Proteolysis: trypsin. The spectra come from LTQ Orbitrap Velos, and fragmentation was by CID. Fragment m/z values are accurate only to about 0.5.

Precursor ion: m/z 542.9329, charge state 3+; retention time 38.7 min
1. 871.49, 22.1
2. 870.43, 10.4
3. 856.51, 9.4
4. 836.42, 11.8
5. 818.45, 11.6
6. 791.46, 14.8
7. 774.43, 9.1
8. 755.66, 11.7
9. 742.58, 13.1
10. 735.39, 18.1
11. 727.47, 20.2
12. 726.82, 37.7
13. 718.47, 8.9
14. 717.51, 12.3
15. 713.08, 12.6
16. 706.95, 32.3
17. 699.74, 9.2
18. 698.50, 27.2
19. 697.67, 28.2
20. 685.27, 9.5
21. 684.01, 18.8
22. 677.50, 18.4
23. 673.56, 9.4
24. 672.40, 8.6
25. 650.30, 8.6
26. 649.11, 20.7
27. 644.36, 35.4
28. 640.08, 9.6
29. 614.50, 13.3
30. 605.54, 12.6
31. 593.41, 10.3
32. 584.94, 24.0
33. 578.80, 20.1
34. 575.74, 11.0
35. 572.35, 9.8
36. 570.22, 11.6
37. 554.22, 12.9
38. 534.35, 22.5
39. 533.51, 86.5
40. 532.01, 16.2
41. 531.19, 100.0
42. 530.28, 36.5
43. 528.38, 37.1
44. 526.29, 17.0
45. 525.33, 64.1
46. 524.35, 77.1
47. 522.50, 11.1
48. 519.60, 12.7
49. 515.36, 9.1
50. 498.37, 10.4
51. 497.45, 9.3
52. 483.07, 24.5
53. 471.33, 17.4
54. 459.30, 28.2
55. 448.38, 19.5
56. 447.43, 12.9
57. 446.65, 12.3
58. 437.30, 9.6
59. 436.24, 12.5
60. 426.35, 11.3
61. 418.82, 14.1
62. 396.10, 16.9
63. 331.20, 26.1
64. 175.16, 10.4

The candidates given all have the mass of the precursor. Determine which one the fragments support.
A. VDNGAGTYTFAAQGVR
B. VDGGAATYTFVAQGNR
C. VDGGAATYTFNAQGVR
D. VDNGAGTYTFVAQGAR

C, namely VDGGAATYTFNAQGVR.

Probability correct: 0.99
Peak labels: y1 (175.16) | y3 (331.20) | b9²⁺ (418.82) | y4 (459.30) | b6 (471.33) | y9²⁺ (528.38) | y5 (530.28) | b7 (572.35) | y10²⁺ (578.80) | b12²⁺ (584.94) | y11²⁺ (614.50) | y6 (644.36) | b14²⁺ (677.50) | y14²⁺ (706.95) | b15²⁺ (726.82) | b8 (735.39) | y7-NH3 (774.43) | y7 (791.46) | b9 (836.42)